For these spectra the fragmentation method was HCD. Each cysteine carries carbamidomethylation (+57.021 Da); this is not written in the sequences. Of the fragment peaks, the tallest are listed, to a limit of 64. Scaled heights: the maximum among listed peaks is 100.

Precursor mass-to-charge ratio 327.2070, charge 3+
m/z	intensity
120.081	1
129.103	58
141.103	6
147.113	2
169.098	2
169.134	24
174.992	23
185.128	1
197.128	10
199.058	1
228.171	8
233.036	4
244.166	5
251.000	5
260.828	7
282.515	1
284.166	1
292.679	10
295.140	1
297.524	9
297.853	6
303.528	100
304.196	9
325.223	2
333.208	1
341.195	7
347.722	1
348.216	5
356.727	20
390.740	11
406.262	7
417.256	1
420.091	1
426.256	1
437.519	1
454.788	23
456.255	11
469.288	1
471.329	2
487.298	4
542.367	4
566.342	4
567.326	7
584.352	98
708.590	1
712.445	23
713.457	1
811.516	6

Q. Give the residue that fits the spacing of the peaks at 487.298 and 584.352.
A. A difference of 97.054 is observed; it matches proline (P), residue mass 97.053.

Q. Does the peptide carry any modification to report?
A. No modification to report.

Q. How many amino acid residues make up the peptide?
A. It contains 9 residues.

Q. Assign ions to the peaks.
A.
m/z 147.113: y1+ +K
m/z 244.166: y2+ +P
m/z 487.298: y4+ +SR
m/z 584.352: y5+ +P
m/z 292.679: y5++
m/z 712.445: y6+ +K
m/z 356.727: y6++
m/z 811.516: y7+ +V
m/z 406.262: y7++
m/z 454.788: y8++ +P
m/z 303.528: y8+++
m/z 169.098: b2+ +AP
m/z 417.256: b8++
m/z 129.103: y1-H2O+
m/z 469.288: y4-H2O+
m/z 566.342: y5-H2O+
m/z 567.326: y5-NH3+
m/z 284.166: y5-NH3++
m/z 347.722: y6-H2O++
m/z 348.216: y6-NH3++
m/z 141.103: a2+
m/z 169.134: internal-PV-CO
m/z 197.128: internal-PV
m/z 228.171: internal-VK
m/z 325.223: internal-PVK
m/z 341.195: internal-PSR

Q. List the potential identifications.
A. APVKPSRPK [0.99]